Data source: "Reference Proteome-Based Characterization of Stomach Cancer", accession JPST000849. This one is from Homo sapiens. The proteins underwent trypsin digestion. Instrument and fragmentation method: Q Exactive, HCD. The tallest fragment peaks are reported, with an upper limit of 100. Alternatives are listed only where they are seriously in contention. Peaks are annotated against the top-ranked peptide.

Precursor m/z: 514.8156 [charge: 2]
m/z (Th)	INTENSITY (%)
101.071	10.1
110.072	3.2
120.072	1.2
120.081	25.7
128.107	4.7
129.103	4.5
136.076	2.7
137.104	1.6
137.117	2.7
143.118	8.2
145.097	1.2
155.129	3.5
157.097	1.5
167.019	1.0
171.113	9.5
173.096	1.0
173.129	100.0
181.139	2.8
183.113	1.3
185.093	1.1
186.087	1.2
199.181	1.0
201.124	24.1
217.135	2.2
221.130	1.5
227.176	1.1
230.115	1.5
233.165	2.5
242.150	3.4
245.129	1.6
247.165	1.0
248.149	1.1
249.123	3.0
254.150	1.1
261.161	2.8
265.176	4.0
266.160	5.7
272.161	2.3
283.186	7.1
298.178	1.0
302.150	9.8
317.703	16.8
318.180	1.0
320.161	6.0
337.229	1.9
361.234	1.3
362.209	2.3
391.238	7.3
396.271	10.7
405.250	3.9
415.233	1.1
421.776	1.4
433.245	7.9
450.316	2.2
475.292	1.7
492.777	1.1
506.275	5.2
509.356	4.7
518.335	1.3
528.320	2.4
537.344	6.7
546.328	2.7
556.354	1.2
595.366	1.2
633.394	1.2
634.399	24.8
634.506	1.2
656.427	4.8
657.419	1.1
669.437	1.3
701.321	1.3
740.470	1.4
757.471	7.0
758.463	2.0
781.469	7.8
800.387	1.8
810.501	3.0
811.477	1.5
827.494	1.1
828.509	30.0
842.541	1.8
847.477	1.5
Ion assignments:
155.129 → y1 +K[+8.0142]
283.186 → y2 +Q
396.271 → y3 +L
509.356 → y4 +I
656.427 → y5 +F
757.471 → y6 +T
828.509 → y7 +A
201.124 → b2 +TV
272.161 → b3 +A
137.117 → y1-H2O
265.176 → y2-H2O
266.160 → y2-NH3
810.501 → y7-H2O
811.477 → y7-NH3
183.113 → b2-H2O
254.150 → b3-H2O
173.129 → a2
143.118 → VA-CO internal
171.113 → VA internal
199.181 → IL-CO internal
221.130 → TF-CO internal
227.176 → IL internal
233.165 → FI-CO internal
242.150 → LQ internal
249.123 → TF internal
261.161 → FI internal
302.150 → ATF-H2O internal
320.161 → ATF internal
362.209 → TFI internal
433.245 → ATFI internal
475.292 → TFIL internal
101.071 → imm Q
120.081 → imm F
Call: TVATFILQK[+8.0142] [99%]
Precursor error: +0.9 ppm | Intensity explained: 68% | Backbone bonds with an ion: 7 of 8 | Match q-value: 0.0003 | Source protein: CCR4-NOT transcription complex subunit 9 (CNOT9, Q92600) | Observed mass: 1027.617 Da | Order not fixed by the main ion series: T1-V2